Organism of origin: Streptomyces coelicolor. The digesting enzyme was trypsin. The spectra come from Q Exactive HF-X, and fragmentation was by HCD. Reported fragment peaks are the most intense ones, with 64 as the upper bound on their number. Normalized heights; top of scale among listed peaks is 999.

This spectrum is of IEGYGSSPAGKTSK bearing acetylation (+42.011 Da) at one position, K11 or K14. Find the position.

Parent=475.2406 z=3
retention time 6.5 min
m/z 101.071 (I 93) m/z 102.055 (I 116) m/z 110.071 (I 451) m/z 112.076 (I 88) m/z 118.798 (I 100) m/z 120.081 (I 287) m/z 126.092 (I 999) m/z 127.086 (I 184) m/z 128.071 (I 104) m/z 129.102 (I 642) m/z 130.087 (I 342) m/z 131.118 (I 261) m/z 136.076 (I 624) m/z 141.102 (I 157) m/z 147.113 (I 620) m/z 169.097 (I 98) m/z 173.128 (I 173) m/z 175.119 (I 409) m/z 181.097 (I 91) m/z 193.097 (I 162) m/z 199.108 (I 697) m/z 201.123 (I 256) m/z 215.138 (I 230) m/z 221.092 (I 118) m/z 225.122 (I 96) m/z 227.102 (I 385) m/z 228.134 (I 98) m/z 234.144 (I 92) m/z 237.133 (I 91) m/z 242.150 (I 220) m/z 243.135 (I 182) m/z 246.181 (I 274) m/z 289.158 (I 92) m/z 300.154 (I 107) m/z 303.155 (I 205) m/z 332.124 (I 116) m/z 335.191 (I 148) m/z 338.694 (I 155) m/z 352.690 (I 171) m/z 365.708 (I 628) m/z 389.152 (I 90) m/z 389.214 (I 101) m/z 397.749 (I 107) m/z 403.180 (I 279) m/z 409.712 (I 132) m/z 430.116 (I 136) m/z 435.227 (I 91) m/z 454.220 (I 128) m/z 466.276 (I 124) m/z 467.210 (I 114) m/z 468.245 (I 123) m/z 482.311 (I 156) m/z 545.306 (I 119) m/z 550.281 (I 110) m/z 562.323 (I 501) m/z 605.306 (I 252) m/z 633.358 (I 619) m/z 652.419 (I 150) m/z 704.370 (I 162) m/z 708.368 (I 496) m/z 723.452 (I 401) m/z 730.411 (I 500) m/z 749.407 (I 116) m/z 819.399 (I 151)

The signal assigned to y1 at 147.113, y2 at 234.144 and y3 at 335.191 is compatible with K11 and not with K14. The modification resides on K11; written in full, IEGYGSSPAGK(+42.01)TSK.

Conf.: confident, 99%
Peak assignments:
ion	m/z
y1	147.113
y2	234.144
y3	335.191
y5	562.323
y6	633.358
y7	730.411
y7++	365.708
b2	243.135
b3	300.154
y1-H2O	129.102
y1-NH3	130.087
b2-H2O	225.122
a2	215.138
imm(E)	102.055
imm(K(ac)-NH3)	126.092
imm(Y)	136.076